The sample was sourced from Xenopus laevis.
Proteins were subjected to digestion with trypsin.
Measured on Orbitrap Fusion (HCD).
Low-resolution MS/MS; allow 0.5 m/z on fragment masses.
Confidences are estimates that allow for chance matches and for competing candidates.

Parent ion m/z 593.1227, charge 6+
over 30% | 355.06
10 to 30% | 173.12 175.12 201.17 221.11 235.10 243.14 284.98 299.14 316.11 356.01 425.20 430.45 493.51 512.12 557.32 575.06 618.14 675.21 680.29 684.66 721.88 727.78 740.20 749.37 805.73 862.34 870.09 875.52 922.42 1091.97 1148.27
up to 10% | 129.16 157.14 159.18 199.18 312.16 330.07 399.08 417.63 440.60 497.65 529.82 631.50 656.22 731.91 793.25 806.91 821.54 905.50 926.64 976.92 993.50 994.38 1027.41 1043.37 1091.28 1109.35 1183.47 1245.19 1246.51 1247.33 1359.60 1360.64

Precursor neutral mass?
3552.693 Da, obtained as 6 × (m/z − 1.00728).

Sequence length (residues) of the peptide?
It contains 31 residues.

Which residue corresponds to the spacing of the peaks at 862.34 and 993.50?
The spacing comes out at 131.16. That corresponds to methionine (M), residue mass 131.04.

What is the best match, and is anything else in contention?
MALIQMGSVEEAIESLIELHNHDMGENHHLR, probability 99%

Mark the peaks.
y1+ (175.12), y3+ (425.20), y7+ (862.34), y8+ (993.50), y11+ (1359.60), y11++ (680.29), y14++ (870.09), y15++ (926.64), y15+++ (618.14), y17+++ (684.66), y18+++ (727.78), y20++ (1183.47), b3+ (316.11), b5+ (557.32), y1-H2O+ (157.14), b10-NH3+ (1043.37)

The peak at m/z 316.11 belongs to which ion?
mz=316.11; ion=b3+; description=the first 3 residues (MAL), charge 1+